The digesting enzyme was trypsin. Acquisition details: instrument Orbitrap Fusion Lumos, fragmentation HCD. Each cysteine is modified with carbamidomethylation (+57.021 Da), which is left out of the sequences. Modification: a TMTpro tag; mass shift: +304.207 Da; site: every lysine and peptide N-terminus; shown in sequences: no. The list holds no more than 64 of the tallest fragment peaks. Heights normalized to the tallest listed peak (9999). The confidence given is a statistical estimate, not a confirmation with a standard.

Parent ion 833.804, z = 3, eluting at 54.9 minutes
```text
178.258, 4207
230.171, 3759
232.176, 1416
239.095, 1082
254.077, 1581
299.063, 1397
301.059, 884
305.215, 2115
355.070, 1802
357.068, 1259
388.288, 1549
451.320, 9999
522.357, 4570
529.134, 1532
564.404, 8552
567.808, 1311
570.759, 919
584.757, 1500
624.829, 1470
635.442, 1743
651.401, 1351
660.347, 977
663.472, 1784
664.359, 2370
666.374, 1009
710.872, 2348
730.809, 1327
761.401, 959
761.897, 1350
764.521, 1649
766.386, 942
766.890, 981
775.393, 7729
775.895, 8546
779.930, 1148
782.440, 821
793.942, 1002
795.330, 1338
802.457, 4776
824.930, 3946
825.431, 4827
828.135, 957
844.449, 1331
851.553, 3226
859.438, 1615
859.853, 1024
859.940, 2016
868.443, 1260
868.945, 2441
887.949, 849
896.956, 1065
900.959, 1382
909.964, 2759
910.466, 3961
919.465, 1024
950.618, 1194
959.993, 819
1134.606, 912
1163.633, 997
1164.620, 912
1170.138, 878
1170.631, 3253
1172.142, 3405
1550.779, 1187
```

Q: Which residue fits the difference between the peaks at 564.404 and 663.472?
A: With a residue mass of 99.068, valine (V) matches the gap of 99.068.

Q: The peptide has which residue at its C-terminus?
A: Lysine, K.

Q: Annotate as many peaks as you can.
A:
  451.32 y1 +K
  564.40 y2 +L
  663.47 y3 +V
  764.52 y4 +T
  851.55 y5 +S
  950.62 y6 +V
  1134.61 b8
  567.81 b8++
  624.83 b9++ +N
  660.35 b10++ +A
  710.87 b11++ +T
  775.39 b12++ +E
  824.93 b13++ +V
  868.44 b14++ +S
  766.39 b12-H2O++
  859.44 b14-H2O++
  909.96 b15-H2O++
  959.99 b16-NH3++
  305.22 whole tag
  766.89 b12-H2O++ iso1
  775.90 b12++ iso1
  825.43 b13++ iso1
  859.94 b14-H2O++ iso1
  868.95 b14++ iso1
  910.47 b15-H2O++ iso1

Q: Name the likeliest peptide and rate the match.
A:
1. SSLRGEAENATEVSTVLK - 99%

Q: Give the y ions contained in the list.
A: y1, y2, y3, y4, y5 and y6.

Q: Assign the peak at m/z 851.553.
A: At m/z 851.553 the ion is y5, which denotes the last 5 residues (STVLK), charge 1+.

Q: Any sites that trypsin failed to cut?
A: Yes: after R4 (1 in all).

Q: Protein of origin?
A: Serine/threonine-protein kinase N1 (Pkn1, P70268), residues 382 to 399.